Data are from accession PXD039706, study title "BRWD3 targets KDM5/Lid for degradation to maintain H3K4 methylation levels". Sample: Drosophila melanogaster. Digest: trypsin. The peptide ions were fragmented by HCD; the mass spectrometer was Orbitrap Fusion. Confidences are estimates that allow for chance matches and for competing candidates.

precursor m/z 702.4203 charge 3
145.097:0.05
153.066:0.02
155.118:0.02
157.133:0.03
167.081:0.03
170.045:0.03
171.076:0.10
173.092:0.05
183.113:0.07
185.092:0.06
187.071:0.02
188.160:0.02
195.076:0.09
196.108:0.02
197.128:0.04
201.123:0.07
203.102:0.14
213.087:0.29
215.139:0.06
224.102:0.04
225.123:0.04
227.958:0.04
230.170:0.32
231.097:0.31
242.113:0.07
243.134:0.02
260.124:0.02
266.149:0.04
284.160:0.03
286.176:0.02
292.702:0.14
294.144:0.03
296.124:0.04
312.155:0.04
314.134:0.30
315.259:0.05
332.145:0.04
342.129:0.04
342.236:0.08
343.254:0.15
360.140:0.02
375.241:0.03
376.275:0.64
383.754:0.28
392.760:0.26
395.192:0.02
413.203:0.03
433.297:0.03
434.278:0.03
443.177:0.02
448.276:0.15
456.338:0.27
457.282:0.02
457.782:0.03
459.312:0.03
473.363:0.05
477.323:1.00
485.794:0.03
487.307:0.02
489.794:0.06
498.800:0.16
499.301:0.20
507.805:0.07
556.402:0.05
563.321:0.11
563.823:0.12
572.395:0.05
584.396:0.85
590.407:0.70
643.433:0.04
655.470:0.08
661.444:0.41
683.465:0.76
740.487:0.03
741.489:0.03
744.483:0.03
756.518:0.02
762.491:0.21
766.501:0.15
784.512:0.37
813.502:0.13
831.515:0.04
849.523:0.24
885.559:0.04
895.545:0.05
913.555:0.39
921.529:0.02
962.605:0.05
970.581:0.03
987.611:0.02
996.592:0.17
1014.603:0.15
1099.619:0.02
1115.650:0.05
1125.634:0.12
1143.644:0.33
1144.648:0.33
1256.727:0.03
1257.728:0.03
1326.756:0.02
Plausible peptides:
#1 [TMT6plex]-LLQVTETELSTALTK[TMT6plex] (prob. 99%)
Monoisotopic mass: 2104.2397 Da
Bonds covered: 14 of 14
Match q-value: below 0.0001
Protein match: Unconventional myosin ID (Myo31DF, Q23978)
Residues: 299-313
Measured neutral mass: 2104.239 Da
Order not fixed by the main ion series: none
What each peak is: y1 at 376.275, y2 at 477.323, y3 at 590.407, y4 at 661.444, y5 at 762.491, y6 at 849.523, y7 at 962.605, b1 at 343.254, b2 at 456.338, b3 at 584.396, b4 at 683.465, b5 at 784.512, b6 at 913.555, b7 at 1014.603, b8 at 1143.644, b9 at 1256.727, y2-H2O at 459.312, y3-H2O at 572.395, y4-H2O at 643.433, y5-H2O at 744.483, y6-H2O at 831.515, b5-H2O at 766.501, b6-H2O at 895.545, b7-H2O at 996.592, b8-H2O at 1125.634, a1 at 315.259, a3 at 556.402, a4 at 655.470, a5 at 756.518, a6 at 885.559, a8 at 1115.650, TA-CO internal at 145.097, TA internal at 173.092, VT-H2O internal at 183.113, LT-H2O internal at 197.128, VT internal at 201.123, TE-CO internal at 203.102, TE-H2O internal at 213.087, LT internal at 215.139, EL-H2O internal at 225.123, TE internal at 231.097, STA-H2O internal at 242.113, EL internal at 243.134, STA internal at 260.124, TAL internal at 286.176, TET-H2O internal at 314.134, TET internal at 332.145, ETE-H2O internal at 342.129, ETE internal at 360.140, cleaved tag at 230.170, b8 iso1 at 1144.648, b9 iso1 at 1257.728